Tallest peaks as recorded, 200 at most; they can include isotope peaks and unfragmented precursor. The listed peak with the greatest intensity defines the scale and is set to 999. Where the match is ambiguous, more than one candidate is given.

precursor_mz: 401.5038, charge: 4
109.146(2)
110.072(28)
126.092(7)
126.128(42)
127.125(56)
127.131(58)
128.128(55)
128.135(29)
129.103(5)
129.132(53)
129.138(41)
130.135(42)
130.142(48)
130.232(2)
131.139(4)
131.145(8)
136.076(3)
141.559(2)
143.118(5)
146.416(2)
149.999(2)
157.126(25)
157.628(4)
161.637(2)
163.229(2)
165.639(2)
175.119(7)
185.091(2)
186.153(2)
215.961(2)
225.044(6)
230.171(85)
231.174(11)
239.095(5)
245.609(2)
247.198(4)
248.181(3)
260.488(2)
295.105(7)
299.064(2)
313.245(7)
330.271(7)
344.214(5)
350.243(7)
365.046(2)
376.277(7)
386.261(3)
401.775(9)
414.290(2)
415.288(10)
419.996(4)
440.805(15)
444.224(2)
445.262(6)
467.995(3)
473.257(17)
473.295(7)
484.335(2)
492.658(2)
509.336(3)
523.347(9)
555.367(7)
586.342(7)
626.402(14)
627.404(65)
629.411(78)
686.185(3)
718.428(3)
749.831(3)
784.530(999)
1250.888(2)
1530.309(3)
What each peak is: 110.072 -> imm H | 126.128 -> tag reporter | 127.125 -> tag reporter | 127.131 -> tag reporter | 128.128 -> tag reporter | 128.135 -> tag reporter | 129.132 -> tag reporter | 129.138 -> tag reporter | 130.135 -> tag reporter | 130.142 -> tag reporter | 131.139 -> tag reporter | 131.145 -> tag reporter | 230.171 -> whole tag | 231.174 -> whole tag M+1 | 344.214 -> b1 | 376.277 -> y1 | 440.805 -> y3++ | 445.262 -> a2 | 473.257 -> b2 | 509.336 -> y4++ | 523.347 -> y2 | 586.342 -> b3
Candidates, best first:
- [TMT6plex]-NELHK[TMT6plex]FK[TMT6plex]	highly likely, 90%
Mods: a TMT 6/10/11-plex tag on the N-terminus, a TMT 6/10/11-plex tag on K5 and a TMT 6/10/11-plex tag on K7
Chemical formula: C66[13C]12H126N15[15N]3O17
Mass error: -0.1 ppm
Intensity explained: 32%
Cleavages seen: 6 of 6
Measured neutral mass: 1601.986 Da
Residues whose order the peaks leave open: none

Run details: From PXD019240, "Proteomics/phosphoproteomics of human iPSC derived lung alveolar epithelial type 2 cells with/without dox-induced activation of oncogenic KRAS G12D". Source species: Homo sapiens. Conditions of this sample: strain: iPSC line with NKX2-1 GFP and SFTPC tdTomato reporters; material: iPSC-derived alveolar epithelial type 2 cells; genotype: doxycycline-inducible KRAS G12D in AAVS1; extract: whole proteome; tmt mix: doxycycline vs vehicle. The digesting enzyme was trypsin. The instrument used was Q Exactive HF-X. The software merged each recognised isotope cluster into one peak at charge 1.